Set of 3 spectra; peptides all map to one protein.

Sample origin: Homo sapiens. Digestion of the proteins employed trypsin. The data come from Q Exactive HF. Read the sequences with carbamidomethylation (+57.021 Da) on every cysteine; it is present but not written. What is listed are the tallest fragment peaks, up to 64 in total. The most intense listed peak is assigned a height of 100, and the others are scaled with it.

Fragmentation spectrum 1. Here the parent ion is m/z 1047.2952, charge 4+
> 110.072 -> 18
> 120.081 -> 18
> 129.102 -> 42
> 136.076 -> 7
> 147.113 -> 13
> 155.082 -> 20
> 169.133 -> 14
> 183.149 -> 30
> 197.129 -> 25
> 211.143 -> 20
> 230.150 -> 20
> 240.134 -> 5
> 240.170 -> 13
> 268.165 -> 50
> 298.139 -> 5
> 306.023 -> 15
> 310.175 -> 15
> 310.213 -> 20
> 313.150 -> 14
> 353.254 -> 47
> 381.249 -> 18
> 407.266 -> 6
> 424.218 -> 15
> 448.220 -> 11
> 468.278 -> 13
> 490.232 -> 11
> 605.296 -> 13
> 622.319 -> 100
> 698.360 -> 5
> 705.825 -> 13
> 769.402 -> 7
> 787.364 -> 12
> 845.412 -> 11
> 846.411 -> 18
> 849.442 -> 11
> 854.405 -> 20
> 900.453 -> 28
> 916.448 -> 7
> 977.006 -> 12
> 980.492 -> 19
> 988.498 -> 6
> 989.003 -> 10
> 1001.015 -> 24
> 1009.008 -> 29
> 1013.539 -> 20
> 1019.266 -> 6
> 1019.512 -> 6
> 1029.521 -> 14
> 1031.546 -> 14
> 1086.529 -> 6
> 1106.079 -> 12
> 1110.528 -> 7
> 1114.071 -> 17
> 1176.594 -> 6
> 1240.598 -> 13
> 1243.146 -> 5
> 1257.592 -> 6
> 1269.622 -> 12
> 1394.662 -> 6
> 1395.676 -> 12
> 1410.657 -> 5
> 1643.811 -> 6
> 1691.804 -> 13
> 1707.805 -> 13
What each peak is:
110.07 → imm. H
120.08 → imm. F
129.10 → y1-H2O
136.08 → imm. Y
147.11 → y1
155.08 → PG internal
169.13 → PV-CO internal
183.15 → a2
197.13 → PV internal
211.14 → b2
230.15 → TK internal
240.17 → a3
268.17 → b3
310.18 → y2
310.21 → IPV internal
313.15 → PTN internal
353.25 → a4
381.25 → b4
407.27 → PIPV internal
424.22 → y3
468.28 → b5
605.30 → y5-NH3
622.32 → y5
698.36 → b7
769.40 → b8
846.41 → y15^2
849.44 → y8
916.45 → b9
980.49 → y9
988.50 → b19^2
989.00 → b19^2 13C
1001.02 → y18^2
1029.52 → b10
1031.55 → b29^3
1106.08 → y20^2
1176.59 → b11
1257.59 → y11
1394.66 → y12
1691.80 → y15
Peptide call: LPGISETAM(ox)IFAGVDVTKEPIPVLPTVHYNMGGIPTNYK (prob. 0.98)

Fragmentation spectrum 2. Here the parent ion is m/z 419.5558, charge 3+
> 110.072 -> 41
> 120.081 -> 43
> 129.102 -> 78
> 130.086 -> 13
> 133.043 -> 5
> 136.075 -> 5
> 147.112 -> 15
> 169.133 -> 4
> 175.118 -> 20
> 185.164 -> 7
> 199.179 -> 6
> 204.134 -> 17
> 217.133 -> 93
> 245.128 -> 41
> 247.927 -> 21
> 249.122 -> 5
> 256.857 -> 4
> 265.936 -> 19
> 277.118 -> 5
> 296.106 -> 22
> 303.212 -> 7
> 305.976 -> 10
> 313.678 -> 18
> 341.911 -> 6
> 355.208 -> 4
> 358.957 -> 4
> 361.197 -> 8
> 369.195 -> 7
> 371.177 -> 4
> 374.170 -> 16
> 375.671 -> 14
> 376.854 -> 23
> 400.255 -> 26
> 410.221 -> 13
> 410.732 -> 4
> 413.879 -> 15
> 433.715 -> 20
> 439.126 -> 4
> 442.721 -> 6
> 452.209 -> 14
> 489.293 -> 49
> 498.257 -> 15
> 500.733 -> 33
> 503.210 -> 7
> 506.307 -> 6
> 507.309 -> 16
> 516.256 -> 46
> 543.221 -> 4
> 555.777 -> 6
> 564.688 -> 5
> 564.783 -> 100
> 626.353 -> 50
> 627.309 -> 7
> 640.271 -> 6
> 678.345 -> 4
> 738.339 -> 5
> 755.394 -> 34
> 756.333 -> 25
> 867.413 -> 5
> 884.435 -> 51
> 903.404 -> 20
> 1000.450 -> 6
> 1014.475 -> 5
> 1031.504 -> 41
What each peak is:
110.07 → imm. H
120.08 → imm. F
129.10 → y1-H2O
130.09 → y1-NH3
147.11 → y1
217.13 → PF-CO internal
245.13 → PF internal
249.12 → FE-CO internal
277.12 → FE internal
303.21 → y2
313.68 → y4^2
355.21 → b3-H2O
369.20 → y5-H2O^2
374.17 → PFE internal
376.85 → y8^3
413.88 → parent-NH3^3
433.72 → y6-H2O^2
442.72 → y6^2
489.29 → y3
503.21 → PFEE internal
516.26 → y7^2
543.22 → FEEH internal
555.78 → b8^2
564.78 → y8^2
626.35 → y4
640.27 → PFEEH internal
755.39 → y5
867.41 → y6-NH3
884.44 → y6
1014.48 → y7-NH3
1031.50 → y7
Peptide call: KPFEEHWRK (prob. 0.99)

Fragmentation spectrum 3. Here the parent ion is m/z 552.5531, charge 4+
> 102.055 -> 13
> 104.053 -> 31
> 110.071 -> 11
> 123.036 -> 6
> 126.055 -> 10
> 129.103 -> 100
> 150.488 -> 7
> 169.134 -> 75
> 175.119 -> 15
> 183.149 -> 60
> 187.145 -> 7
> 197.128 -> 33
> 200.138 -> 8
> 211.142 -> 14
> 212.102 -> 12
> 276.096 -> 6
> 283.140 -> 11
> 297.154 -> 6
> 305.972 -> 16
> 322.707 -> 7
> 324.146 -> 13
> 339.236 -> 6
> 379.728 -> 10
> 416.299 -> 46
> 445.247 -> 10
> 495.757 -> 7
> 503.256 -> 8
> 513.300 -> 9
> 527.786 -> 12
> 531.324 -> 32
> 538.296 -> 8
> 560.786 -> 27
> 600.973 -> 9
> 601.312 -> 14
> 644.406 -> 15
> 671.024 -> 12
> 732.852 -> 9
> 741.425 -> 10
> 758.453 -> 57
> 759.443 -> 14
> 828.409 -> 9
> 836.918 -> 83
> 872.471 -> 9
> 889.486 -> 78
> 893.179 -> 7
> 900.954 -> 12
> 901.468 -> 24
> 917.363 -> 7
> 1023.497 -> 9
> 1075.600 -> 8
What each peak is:
102.06 → imm. E
104.05 → imm. M
169.13 → a2
175.12 → y1
183.15 → PI-CO internal
197.13 → b2
200.14 → y3-NH3^2
211.14 → PI internal
212.10 → PN internal
283.14 → PNA internal
322.71 → y5^2
339.24 → PIK internal
379.73 → y6^2
416.30 → y3
445.25 → y7^2
527.79 → y19^4
531.32 → y4
538.30 → y9^2
600.97 → y16^3
601.31 → b12-H2O^2
644.41 → y5
671.02 → y18^3
741.43 → y6-NH3
758.45 → y6
828.41 → y15-NH3^2
836.92 → y15^2
872.47 → y7-NH3
889.49 → y7
900.95 → y16^2
1075.60 → y9
Peptide call: VPPIKPNAGEESVMNLDKLR (prob. 0.99)

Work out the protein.
Succinate dehydrogenase [ubiquinone] flavoprotein subunit, mitochondrial (SDHA, P31040).

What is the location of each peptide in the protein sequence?
LPGISETAMIFAGVDVTKEPIPVLPTVHYNMGGIPTNYK (380-418), VPPIKPNAGEESVMNLDKLR (481-500), KPFEEHWRK (616-624).

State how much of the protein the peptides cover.
10%, that is 68 of 664 residues.